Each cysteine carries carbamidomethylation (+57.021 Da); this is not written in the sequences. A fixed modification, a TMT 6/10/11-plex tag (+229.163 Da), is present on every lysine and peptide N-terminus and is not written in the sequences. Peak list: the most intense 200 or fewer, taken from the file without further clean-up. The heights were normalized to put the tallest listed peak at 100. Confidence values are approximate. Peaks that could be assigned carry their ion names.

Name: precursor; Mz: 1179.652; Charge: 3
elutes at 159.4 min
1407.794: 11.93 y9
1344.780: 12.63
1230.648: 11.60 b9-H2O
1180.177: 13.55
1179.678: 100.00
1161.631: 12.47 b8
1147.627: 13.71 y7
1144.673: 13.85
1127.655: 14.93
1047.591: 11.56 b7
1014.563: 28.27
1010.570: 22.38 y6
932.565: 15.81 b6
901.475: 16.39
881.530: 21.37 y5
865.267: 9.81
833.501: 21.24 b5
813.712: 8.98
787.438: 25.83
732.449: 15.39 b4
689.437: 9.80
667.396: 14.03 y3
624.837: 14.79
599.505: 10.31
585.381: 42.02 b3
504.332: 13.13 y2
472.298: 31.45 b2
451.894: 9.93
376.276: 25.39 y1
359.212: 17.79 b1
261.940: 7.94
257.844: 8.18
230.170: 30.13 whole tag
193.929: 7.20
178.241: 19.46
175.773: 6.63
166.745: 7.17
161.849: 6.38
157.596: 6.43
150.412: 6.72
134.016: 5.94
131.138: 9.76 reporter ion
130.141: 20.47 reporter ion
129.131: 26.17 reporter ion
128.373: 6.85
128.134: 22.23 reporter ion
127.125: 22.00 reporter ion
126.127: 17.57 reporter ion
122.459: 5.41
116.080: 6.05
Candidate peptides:
1. EILFTVDNSINQSIGGVILFHETLYQK	0.99
Modified residues: only the fixed ones | Chemical formula: C157[13C]8H260N36[15N]2O47 | Calculated monoisotopic mass: 3535.9332 Da | Intensity explained: 54% | Bonds covered: 15 of 26 | Species: Felis catus | Neutral mass: 3535.934 Da | Residues the ladder does not order: S9-I18, L19-F20, T23-L24

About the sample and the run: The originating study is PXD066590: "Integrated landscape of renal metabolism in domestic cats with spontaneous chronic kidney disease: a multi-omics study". The sample material stems from Felis catus. Sample details: material: kidney cortex. Digestion enzyme: trypsin. MS/MS acquired on Orbitrap Fusion Lumos.